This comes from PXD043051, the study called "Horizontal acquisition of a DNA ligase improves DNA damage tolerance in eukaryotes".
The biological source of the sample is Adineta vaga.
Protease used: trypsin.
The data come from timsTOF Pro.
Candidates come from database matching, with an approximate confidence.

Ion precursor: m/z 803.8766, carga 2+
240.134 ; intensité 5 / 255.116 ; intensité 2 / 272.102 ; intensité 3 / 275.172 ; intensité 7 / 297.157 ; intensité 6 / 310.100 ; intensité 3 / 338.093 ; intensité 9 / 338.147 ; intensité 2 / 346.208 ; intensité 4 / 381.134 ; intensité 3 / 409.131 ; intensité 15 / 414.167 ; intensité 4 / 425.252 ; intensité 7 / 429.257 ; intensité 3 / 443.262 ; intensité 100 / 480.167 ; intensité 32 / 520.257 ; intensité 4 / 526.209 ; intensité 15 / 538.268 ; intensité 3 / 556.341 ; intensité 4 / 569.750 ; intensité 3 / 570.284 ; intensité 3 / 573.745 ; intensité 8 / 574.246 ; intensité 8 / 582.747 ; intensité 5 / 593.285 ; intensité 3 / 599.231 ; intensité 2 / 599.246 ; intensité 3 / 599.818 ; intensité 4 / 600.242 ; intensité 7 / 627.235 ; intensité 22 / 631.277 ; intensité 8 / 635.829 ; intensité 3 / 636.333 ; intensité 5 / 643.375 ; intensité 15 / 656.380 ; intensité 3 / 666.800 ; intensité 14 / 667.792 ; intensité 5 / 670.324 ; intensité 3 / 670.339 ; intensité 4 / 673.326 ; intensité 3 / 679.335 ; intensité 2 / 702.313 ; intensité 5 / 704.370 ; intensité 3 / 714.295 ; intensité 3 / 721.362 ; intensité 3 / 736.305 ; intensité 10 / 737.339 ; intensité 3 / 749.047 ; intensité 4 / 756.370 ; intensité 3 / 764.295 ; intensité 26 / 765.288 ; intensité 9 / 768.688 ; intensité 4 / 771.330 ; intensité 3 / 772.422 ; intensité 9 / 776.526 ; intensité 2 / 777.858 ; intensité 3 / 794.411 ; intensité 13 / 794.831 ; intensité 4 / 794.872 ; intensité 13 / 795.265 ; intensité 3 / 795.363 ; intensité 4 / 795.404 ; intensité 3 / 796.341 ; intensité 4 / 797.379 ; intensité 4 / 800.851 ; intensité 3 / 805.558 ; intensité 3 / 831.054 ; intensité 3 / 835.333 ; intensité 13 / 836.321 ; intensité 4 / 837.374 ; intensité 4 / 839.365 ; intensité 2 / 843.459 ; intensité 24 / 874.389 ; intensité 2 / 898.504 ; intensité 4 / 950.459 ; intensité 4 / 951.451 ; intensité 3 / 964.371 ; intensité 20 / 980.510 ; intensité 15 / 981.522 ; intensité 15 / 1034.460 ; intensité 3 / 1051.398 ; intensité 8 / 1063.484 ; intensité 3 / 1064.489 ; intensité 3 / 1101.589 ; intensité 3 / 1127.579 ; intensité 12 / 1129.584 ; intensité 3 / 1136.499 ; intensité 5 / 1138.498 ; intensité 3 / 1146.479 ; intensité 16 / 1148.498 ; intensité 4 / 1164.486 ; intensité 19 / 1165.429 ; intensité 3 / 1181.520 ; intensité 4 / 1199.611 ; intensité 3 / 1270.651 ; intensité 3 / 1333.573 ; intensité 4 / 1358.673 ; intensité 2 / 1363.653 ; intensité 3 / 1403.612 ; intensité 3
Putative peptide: C(pyrocam)GHAAFHAESIPAAGK
P(correct): 70%
Precursor neutral mass: 1605.739 Da
Annotated peaks: 275.17 is y(3)+, 346.21 is y(4)+, 443.26 is y(5)+, 556.34 is y(6)+, 643.38 is y(7)+, 772.42 is y(8)+, 843.46 is y(9)+, 980.51 is y(10)+, 1127.58 is y(11)+, 599.82 is y(12)++, 338.09 is b(3)+, 409.13 is b(4)+, 480.17 is b(5)+, 627.24 is b(6)+, 764.30 is b(7)+, 835.33 is b(8)+, 964.37 is b(9)+, 1051.40 is b(10)+, 526.21 is b(10)++, 1164.49 is b(11)+, 582.75 is b(11)++, 631.28 is b(12)++, 666.80 is b(13)++, 1403.61 is b(14)+, 702.31 is b(14)++, 1146.48 is b(11)-H2O+, 573.75 is b(11)-H2O++, 310.10 is a(3)+, 381.13 is a(4)+, 736.31 is a(7)+, 1136.50 is a(11)+, 794.87 is precursor-H2O++, 795.36 is precursor-NH3++, 240.13 is int. PAA, 297.16 is int. PAAG, 338.15 is int. HAE, 574.25 is b(11)-H2O++ 13C, 981.52 is y(10)+ 13C